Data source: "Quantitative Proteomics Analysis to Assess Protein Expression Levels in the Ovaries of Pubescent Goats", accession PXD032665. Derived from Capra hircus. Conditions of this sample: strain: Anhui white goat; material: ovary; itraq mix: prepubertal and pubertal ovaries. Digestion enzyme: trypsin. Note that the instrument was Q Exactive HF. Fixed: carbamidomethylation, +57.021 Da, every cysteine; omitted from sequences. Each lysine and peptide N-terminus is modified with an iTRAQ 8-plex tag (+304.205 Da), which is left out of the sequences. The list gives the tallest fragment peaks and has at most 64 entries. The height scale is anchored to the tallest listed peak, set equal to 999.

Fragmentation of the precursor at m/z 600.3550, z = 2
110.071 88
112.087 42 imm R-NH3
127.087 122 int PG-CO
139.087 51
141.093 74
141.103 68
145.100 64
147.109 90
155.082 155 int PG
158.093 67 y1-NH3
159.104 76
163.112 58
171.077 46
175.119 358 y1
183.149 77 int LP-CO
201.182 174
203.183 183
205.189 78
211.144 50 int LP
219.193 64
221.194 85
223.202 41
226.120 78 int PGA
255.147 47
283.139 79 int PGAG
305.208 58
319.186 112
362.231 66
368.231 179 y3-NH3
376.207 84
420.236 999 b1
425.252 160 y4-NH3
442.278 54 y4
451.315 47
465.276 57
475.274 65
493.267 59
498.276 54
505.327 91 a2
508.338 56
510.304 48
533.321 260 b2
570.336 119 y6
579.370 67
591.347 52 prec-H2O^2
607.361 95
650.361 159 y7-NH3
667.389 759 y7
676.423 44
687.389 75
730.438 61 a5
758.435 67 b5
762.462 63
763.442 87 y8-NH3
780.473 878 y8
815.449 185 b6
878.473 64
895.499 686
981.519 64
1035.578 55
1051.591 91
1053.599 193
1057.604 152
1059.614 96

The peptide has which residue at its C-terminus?
Arginine [R].

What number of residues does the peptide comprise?
Residue count: 9.

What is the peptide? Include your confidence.
DLPGAGPLR
Chance of being right: 99%

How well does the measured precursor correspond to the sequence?
The error is -1.9 ppm, given a calculated m/z of 600.3561.

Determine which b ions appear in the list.
b1, b2, b5 and b6.

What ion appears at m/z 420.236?
m/z: 420.236 | Ion: b1 | Description: the first residue (D), charge 1+

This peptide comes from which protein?
ATP-binding cassette sub-family B member 6 (ABCB6, A0A452EPI7), residues 583 to 591.